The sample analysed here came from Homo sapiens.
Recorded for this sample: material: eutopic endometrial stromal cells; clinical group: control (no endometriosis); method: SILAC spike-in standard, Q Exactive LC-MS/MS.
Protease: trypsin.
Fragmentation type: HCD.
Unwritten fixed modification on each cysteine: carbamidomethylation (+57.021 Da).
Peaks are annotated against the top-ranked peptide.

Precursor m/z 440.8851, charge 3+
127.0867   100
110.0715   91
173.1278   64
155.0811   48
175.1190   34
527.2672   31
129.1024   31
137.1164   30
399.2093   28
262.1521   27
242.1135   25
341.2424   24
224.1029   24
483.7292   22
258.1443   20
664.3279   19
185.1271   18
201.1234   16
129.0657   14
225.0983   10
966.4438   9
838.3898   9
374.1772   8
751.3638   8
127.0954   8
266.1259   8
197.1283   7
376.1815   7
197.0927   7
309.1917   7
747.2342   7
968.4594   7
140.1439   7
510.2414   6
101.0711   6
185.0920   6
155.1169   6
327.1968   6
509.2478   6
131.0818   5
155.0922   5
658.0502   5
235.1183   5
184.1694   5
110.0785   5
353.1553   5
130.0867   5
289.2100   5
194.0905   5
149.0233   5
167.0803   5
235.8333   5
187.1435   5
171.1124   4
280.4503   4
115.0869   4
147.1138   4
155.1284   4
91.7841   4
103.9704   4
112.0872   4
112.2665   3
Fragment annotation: 101.07 -> immonium Q; 110.07 -> immonium H; 112.09 -> immonium R-NH3; 127.09 -> a2; 129.07 -> GA internal; 155.08 -> b2; 167.08 -> PS-H2O internal; 171.11 -> LG internal; 173.13 -> SL-CO internal; 175.12 -> y1; 185.09 -> PS internal; 201.12 -> SL internal; 224.10 -> b3-H2O; 225.10 -> SH internal; 242.11 -> b3; 258.14 -> SLG internal; 262.15 -> y2; 266.13 -> HQ internal; 353.16 -> SHQ internal; 376.18 -> y6(2+); 399.21 -> y3; 483.73 -> y9(2+); 510.24 -> y4-NH3; 527.27 -> y4; 664.33 -> y5; 751.36 -> y6; 838.39 -> y7; 966.44 -> y9
Candidate: GPSLGASSHQHSR - 99%
Modified residues: none | Chemical formula: C53H85N21O19 | Calculated mass: 1319.6331 Da | Backbone bonds with an ion: 10 of 12 | Precursor neutral mass: 1319.633 Da | Stretches of unproven order: G1-P2, G5-A6